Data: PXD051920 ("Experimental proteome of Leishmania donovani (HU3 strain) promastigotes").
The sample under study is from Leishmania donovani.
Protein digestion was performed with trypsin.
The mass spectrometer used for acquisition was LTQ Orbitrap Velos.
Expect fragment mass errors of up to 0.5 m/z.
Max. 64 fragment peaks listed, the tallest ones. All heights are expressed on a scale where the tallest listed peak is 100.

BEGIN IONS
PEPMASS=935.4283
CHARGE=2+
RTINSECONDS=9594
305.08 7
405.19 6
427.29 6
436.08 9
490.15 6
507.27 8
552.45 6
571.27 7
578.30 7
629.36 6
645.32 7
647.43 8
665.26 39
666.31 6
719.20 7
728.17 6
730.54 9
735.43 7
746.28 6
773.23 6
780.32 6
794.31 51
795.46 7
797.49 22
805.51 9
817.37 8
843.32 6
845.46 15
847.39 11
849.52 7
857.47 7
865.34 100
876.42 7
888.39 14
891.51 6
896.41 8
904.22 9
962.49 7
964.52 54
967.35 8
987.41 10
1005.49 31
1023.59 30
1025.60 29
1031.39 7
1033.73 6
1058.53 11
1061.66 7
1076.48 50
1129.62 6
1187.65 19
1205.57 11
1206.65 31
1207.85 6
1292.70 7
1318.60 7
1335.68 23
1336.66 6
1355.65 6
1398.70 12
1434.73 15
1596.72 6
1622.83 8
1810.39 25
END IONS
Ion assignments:
  865.34 y8
  964.52 y9
  794.31 y7
  1076.48 b10
  665.26 y6
  1005.49 b9
  1206.65 y11
  1335.68 y12
  1187.65 b11-H2O
  1434.73 y13
  888.39 b8-H2O
  1058.53 b10-H2O
  847.39 y8-H2O
  1205.57 b11
  987.41 b9-H2O
  436.08 b4
  1622.83 y15
  647.43 y6-H2O
  507.27 a5
  1292.70 b12
  795.46 y7 iso1
  305.08 b3
  1318.60 y12-NH3
  578.30 y5
  1207.85 y11 iso1
  666.31 y6 iso1
  1336.66 y12 iso1
Rank 1: C(+57.02)SGMVEELVAESC(+57.02)SAIK
Confidence in the match: 99%
PTMs: carbamidomethylation on C1 and carbamidomethylation on C13; Formula: C75H128N20O29S3; Precursor mass error: +5.5 ppm; Cleavages seen: 10 of 16; Precursor neutral mass: 1868.842 Da; Stretches of unproven order: C1-S2, E7-L8, C13-K17